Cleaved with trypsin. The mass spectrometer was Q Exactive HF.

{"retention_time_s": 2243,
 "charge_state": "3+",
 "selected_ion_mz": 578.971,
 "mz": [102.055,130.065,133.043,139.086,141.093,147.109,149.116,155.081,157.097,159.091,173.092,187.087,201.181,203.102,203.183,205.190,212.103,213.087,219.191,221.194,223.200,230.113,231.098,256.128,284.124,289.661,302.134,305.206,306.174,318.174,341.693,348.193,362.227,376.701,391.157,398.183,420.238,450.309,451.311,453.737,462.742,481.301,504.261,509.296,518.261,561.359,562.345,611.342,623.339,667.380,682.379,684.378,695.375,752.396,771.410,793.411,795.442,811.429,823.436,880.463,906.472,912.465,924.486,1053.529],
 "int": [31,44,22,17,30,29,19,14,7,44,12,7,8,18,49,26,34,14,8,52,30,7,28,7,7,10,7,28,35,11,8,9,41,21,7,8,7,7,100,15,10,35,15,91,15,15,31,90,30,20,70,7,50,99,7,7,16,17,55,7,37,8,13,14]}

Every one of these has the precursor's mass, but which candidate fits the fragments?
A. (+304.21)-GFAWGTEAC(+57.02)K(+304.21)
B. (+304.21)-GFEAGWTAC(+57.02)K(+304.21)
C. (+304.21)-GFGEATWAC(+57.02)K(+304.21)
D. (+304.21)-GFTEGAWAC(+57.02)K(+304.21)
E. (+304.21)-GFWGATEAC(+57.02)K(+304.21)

E

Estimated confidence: secure
Interpreted peaks:
y1	451.311
y2	611.342
y2++	306.174
y3	682.379
y3++	341.693
y4	811.429
y5	912.465
b1	362.227
b2	509.296
b3	695.375
b4	752.396
b5	823.436
b6	924.486
b7	1053.529
y4-H2O	793.411
b6-H2O	906.472
a2	481.301
a3	667.380
a5	795.442
AT-H2O internal	155.081
AT internal	173.092
TE-CO internal	203.102
GAT-H2O internal	212.103
TE-H2O internal	213.087
GAT internal	230.113
TE internal	231.098
ATE internal	302.134
immonium E	102.055
immonium C(cam)	133.043
immonium W	159.091